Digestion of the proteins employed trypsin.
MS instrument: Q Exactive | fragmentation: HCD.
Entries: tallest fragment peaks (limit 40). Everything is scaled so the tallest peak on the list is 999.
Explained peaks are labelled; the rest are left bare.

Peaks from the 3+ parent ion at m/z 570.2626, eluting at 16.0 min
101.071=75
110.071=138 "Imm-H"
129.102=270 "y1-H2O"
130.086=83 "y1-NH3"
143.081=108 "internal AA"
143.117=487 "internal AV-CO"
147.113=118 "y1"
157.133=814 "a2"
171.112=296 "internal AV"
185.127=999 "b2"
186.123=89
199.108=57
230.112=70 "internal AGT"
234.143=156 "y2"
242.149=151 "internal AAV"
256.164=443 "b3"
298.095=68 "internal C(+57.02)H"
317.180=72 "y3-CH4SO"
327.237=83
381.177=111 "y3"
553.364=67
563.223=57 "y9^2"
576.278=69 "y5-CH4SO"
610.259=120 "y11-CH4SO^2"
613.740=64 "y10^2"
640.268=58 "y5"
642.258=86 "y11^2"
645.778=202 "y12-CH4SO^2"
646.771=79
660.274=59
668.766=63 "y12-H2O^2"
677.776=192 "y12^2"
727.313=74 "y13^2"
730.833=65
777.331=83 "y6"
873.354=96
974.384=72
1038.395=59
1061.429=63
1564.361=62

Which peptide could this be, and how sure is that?
1. LAAVAGTSTC(+57.02)HC(+57.02)VM(+15.99)SK: very high

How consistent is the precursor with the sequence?
Expected m/z 570.2654; deviation -4.8 ppm.